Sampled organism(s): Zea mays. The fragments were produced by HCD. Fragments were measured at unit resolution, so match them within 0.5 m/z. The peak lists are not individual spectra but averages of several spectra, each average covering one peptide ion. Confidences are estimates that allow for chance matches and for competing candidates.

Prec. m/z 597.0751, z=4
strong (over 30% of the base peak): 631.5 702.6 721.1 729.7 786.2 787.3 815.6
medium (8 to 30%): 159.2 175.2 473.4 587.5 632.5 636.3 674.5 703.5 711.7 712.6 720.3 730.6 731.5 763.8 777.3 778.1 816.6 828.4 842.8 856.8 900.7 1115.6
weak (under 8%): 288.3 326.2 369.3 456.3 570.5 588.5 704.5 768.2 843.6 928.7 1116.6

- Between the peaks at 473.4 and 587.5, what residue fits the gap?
  That is a gap of 114.1, so it matches asparagine (N) (residue mass 114.0).

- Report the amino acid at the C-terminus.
  That is arginine (R).

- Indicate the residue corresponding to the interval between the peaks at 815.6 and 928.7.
  A gap of 113.1 fits leucine or isoleucine (L/I), residue mass 113.1.

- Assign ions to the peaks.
  immonium W: 159.2
y1+: 175.2
y2+: 288.3
b3+: 369.3
y4-NH3+: 456.3
y4+: 473.4
y5-NH3+: 570.5
y5+: 587.5
y5+ isotope: 588.5
b5+: 631.5
b5+ isotope: 632.5
b10++ or y12++: 636.3
y6+ or a6+: 674.5
b6+: 702.6
b6+ isotope: 703.5
b12++ or y13-H2O++: 720.3
y13++: 729.7
y7+: 731.5
b13++: 763.8
y14++: 786.2
b7+: 815.6
b7+ isotope: 816.6
b14++: 828.4
y15++: 842.8
b15++: 856.8
b8+: 928.7
y11+: 1115.6
y11+ isotope: 1116.6

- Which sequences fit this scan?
  RIVFDALLWRPASEGSNGQIR, probability 99%

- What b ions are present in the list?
  b3, b5, b6, b7, b8, b13, b14 and b15.